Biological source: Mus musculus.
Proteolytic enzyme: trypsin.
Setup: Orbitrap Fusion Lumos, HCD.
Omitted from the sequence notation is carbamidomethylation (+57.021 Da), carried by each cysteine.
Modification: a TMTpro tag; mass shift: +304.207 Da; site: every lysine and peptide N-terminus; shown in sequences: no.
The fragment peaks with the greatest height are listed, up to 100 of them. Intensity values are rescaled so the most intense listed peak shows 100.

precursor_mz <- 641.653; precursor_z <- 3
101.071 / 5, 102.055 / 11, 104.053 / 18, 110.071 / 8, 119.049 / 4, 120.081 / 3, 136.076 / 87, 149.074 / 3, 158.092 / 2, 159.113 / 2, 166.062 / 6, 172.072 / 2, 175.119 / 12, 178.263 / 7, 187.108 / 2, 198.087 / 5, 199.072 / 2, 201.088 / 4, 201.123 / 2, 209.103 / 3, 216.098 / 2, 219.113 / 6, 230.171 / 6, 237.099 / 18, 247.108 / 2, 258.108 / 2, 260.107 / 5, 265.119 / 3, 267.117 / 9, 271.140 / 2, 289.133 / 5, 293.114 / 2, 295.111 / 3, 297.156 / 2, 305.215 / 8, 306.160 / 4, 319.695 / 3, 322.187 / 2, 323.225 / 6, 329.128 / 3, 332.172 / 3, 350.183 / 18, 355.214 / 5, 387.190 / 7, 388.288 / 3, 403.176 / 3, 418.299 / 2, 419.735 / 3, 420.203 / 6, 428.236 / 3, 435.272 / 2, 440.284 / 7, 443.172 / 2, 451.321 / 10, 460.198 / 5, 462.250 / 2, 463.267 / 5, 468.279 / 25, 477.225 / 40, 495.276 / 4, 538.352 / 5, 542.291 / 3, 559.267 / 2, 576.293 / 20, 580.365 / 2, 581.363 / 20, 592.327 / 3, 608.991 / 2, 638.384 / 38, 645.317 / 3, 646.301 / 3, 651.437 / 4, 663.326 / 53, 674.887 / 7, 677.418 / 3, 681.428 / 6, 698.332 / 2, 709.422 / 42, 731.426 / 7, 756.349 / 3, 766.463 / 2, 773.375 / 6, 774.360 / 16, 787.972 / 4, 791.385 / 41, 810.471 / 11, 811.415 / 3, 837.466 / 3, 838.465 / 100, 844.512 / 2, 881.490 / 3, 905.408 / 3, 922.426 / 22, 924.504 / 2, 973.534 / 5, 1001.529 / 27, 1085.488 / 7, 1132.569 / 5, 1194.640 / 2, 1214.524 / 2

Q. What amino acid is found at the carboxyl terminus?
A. Arginine, symbol R.

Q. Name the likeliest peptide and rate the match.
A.
1) YLGAEYMQSVGNMR 99%

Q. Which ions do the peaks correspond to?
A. b5 = 838.465 | immonium Y = 136.076 | y6 = 663.326 | b4 = 709.422 | y7 = 791.385 | y4 = 477.225 | b3 = 638.384 | b6 = 1001.529 | b1 = 468.279 | y8 = 922.426 | y5 = 576.293 | b2 = 581.363 | immonium M = 104.053 | y7-NH3 = 774.360 | y1 = 175.119 | immonium E = 102.055 | a5 = 810.471 | internal YM-CO = 267.117 | whole tag = 305.215 | a1 = 440.284 | y9 = 1085.488 | y7-H2O(2+) = 387.190 | y3 = 420.203 | y7-H2O = 773.375 | a4 = 681.428 | immonium Q = 101.071 | y2-NH3 = 289.133 | a6 = 973.534 | y4-NH3 = 460.198 | internal MQ = 260.107 | b7 = 1132.569 | internal QS-H2O = 198.087 | internal AE = 201.088 | y2 = 306.160 | internal EY-CO = 265.119 | y3-NH3 = 403.176 | y6-H2O = 645.317 | internal YM = 295.111 | y6-NH3 = 646.301 | y1-NH3 = 158.092 | internal GAE = 258.108 | internal QS = 216.098 | internal GN = 172.072 | internal SV-CO = 159.113 | y5-NH3 = 559.267 | internal EY = 293.114 | internal VGN = 271.140 | internal SV = 187.108 | y10 = 1214.524

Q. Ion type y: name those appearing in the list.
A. y1, y2, y3, y4, y5, y6, y7, y8, y9 and y10.